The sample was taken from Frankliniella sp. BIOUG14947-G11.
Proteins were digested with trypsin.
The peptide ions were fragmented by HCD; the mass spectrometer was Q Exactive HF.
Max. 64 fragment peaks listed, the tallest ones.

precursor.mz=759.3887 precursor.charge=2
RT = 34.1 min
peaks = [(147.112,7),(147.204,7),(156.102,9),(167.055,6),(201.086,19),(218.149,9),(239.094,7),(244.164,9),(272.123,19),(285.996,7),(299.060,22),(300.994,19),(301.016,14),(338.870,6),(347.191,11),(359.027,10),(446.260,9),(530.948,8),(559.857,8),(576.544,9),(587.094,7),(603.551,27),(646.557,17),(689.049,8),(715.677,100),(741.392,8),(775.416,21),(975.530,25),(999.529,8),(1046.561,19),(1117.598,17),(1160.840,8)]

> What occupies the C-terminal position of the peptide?
K, lysine.

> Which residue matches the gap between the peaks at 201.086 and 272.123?
The peaks are 71.037 apart, matching alanine (A) with residue mass 71.037.

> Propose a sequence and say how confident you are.
EAAEAAK(lac)TEVVEAK [0.90]

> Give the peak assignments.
[(975.530, "y8"), (775.416, "y7"), (272.123, "b3"), (201.086, "b2"), (1046.561, "y9"), (1117.598, "y10"), (347.191, "y3"), (446.260, "y4"), (218.149, "y2"), (147.112, "y1")]

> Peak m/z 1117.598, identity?
Peak at m/z 1117.598, assigned y10: the last 10 residues (AAKTEVVEAK), charge 1+.

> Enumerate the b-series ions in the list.
b2 and b3.